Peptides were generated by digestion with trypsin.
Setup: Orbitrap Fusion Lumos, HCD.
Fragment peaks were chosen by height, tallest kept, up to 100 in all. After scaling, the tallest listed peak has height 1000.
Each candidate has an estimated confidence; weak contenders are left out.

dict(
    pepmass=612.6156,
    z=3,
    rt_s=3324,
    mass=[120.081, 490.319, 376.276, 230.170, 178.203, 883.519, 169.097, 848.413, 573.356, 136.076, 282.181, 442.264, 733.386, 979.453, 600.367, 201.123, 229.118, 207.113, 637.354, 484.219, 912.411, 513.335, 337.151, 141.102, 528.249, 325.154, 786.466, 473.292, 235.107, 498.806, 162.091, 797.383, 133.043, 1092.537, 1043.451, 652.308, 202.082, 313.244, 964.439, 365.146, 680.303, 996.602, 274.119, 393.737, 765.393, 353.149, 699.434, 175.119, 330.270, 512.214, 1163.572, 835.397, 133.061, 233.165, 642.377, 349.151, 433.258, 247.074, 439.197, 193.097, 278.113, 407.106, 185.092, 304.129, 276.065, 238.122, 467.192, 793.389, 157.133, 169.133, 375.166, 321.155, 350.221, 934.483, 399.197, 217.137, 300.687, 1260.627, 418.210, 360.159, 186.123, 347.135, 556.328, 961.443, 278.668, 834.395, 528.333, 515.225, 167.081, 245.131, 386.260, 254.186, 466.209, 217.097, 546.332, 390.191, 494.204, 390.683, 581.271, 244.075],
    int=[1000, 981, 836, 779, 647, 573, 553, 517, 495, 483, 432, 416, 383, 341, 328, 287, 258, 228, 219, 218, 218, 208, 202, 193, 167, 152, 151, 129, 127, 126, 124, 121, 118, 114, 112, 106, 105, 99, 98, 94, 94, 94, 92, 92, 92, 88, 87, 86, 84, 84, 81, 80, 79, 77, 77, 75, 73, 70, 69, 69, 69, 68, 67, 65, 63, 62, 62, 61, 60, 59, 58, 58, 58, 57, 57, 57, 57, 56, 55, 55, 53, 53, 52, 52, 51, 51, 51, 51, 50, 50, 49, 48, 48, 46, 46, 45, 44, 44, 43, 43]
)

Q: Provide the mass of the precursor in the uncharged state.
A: Using (m/z − 1.00728) × 3, the mass is 1834.825 Da.

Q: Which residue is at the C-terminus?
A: Lysine, K.

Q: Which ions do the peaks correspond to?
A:
120.08,F immonium
490.32,y2
376.28,y1
230.17,tag ion
848.41,y5-CH4SO
573.36,y3-CH4SO
136.08,Y immonium
282.18,int(PAL)
733.39,y4-CH4SO
979.45,y6-CH4SO
207.11,a2
637.35,y3
484.22,a5
912.41,y5
528.25,int(PALMD)
473.29,y2-NH3
235.11,b2
797.38,y4
133.04,C(cam) immonium
1092.54,y7-CH4SO
1043.45,y6
652.31,a7
202.08,int(SGG)
365.15,int(SGGY)
680.30,b7
274.12,b3-H2O
765.39,a8
512.21,b5
1163.57,y8-CH4SO
349.15,b4
278.11,int(GGY)
407.11,int(MDC[+57.0215])
793.39,b8
375.17,int(GGYP)
321.16,a4
399.20,y4++
1260.63,y9-CH4SO
360.16,int(LMD)
217.10,b2-H2O
494.20,b5-H2O
390.68,y4-NH3++

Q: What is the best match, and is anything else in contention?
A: FSGGYPALMDC[+57.0215]M[+15.9949]NK[+229.1629]
Posterior probability: 99%

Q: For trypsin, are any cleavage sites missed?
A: There are none.

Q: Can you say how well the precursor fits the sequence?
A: The expected m/z is 612.6158, making the error -0.3 ppm.

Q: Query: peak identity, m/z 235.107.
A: m/z 235.107 corresponds to b2, i.e. the first 2 residues (FS), charge 1+.

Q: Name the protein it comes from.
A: Protein NipSnap homolog 1 (Nipsnap1, O55125), residues 128 to 141.